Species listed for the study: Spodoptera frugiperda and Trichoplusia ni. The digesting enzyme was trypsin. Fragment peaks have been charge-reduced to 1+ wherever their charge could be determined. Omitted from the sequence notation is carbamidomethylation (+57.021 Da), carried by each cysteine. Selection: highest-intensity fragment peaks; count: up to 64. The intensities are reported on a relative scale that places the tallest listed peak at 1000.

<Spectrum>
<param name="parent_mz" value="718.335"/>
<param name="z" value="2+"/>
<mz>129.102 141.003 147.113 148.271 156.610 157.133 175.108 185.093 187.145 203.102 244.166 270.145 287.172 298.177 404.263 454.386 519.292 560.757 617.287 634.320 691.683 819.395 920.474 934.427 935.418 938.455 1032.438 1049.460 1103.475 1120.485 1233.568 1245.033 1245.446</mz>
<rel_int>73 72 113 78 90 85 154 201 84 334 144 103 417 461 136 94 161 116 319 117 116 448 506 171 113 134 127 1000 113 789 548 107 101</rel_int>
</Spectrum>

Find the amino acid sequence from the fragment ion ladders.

With a charge of 2+, the precursor at m/z 718.335 amounts to 1434.655 Da as a neutral molecule.

The y series goes from the C-terminus, and its starting value is water plus a proton (19.018):
y1 147.113: +128.095 = K
y3 404.263: +257.150 = a gap (could be E + K, or R + T, in either order)
y4 519.292: +115.029 = D
y5 634.320: +115.028 = D
y7 819.395: +185.075 = a gap (could be A + N, or G + Q, in either order)
y8 934.427: +115.032 = D
y9 1049.460: +115.033 = D
y10 1120.485: +71.025 = A
y11 1233.568: +113.083 = L/I
Between the last y ion and the whole peptide (MH+): 202.09 = a gap (could be A + M, or T + T, in either order)

b fragments, read from the N-terminus, starting with one proton (1.007):
b2 203.102: +202.095 = a gap (could be A + M, or T + T, in either order)
b? 617.287: +414.185 = a gap that this step does not resolve

These singly charged ions give only part of the sequence: (202.095 Da)LADD(185.075 Da)DD(257.150 Da)K. I and L are not distinguished.

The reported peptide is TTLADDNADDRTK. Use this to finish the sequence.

202.095: TT, 202.095 by calculation
185.075: NA, 185.080 by calculation
257.150: RT, 257.149 by calculation
Its calculated mass is 1434.659 Da, and the precursor gives 1434.655.

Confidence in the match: 0.99
Ion assignments: y(1)-18 129.10 | y(1) 147.11 | a(2) 175.11 | b(2)-18 185.09 | b(2) 203.10 | b(3)-18 298.18 | y(3) 404.26 | y(4) 519.29 | y(10)(2+) 560.76 | b(6) 617.29 | y(5) 634.32 | y(7) 819.40 | y(8) 934.43 | y(9)-17 1032.44 | y(9) 1049.46 | y(10)-17 1103.48 | y(10) 1120.49 | y(11) 1233.57